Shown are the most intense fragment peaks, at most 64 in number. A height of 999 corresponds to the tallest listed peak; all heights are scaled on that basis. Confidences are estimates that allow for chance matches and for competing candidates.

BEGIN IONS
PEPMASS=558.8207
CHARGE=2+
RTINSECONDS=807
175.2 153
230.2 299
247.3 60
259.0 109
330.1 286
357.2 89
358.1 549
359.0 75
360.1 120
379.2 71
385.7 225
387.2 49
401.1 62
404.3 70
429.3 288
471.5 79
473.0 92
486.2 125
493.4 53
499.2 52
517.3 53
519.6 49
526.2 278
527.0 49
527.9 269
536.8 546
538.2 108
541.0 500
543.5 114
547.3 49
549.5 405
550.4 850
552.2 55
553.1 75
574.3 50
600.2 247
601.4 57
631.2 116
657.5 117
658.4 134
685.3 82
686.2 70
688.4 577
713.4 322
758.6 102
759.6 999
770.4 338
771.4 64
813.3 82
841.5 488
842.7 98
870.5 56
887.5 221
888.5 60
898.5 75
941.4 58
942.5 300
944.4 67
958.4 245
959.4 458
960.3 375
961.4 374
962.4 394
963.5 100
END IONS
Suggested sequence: [TMT6plex]-QAGGGLGATR
Confidence: almost certain, 99%
Molecular formula: C43[13C]4H82N15[15N]O15
Calculated mass: 1115.6250 Da
Mass error: +1.6 ppm
Matched intensity: 48%
Bond coverage: 9 of 9
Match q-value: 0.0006
Source protein: Protein DENND6B (Dennd6b, Q9D9V7)
Residues: 11-20
Measured neutral mass: 1115.627 Da
Order not shown by the fragments: none
Peaks accounted for: y1 at 175.2, y2-NH3 or y5^2 at 259.0, a1 or y3-NH3 at 330.1, b1 at 358.1, b1 13C at 359.0, y4-NH3 at 387.2, y4 at 404.3, b2 at 429.3, b3 at 486.2, y5-H2O at 499.2, y5 at 517.3, b4-NH3 at 526.2, b4-NH3 13C at 527.0, b4 at 543.5, parent-H2O^2 at 549.5, y6 at 574.3, b5 at 600.2, b5 13C at 601.4, y7 at 631.2, y8 at 688.4, b6 at 713.4, y9 at 759.6, b7 at 770.4, b7 13C at 771.4, b8 at 841.5, b8 13C at 842.7, b9 at 942.5

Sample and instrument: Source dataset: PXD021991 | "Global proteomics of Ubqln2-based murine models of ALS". Species in the dataset: Homo sapiens and Mus musculus. Conditions of this sample: material: hippocampus; tmt channels: Ubqln2 knockout and wild type littermates mixed; method: TMT10-plex SPS-MS3, Orbitrap Fusion; fraction: 11. Digestion: trypsin. Frag. method: CID. MS2 resolution: low (0.5 m/z tolerance).